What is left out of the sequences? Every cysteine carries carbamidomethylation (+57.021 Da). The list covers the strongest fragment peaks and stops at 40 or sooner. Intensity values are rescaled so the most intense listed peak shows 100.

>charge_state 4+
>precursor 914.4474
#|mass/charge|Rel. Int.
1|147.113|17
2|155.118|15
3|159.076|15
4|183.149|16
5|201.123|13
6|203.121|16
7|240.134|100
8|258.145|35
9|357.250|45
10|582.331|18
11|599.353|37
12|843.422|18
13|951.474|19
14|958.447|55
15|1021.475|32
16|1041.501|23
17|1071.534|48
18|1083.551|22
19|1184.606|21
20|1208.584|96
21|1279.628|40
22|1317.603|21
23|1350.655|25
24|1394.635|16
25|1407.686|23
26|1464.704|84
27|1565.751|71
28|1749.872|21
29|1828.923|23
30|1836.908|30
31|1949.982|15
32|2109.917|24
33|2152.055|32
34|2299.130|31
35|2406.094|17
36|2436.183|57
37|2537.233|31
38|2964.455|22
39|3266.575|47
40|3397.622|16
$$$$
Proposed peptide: ASVMSSQLNSLTHFSDISALTGGAAHLDEDQNPIK
Conf.: very strong, 99%
Other contenders: -
Taxon: Cricetulus griseus
Neutral mass: 3653.760 Da
Residues whose order the peaks leave open: A1-S2, S5-Q7, L8-L11, S15-D16, A19-L20, E29-D30, Q31-N32, P33-I34
What each peak is:
  147.113 y1
  357.250 y3
  599.353 y5
  843.422 y7
  958.447 y8
  1071.534 y9
  1208.584 y10
  1279.628 y11
  1350.655 y12
  1407.686 y13
  1464.704 y14
  1565.751 y15
  1749.872 y17
  1836.908 y18
  1949.982 y19
  2152.055 y21
  2299.130 y22
  2436.183 y23
  2537.233 y24
  2964.455 y28
  3266.575 y31
  3397.622 y32
  159.076 b2
  258.145 b3
  582.331 y5-NH3
  240.134 b3-H2O
  201.123 int SL

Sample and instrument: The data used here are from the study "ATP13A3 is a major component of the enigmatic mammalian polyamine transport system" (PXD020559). This one is from Cricetulus griseus. The digestion used trypsin. The measurements were made on Q Exactive HF. Charge deconvolution was applied to those fragments whose charge was readable.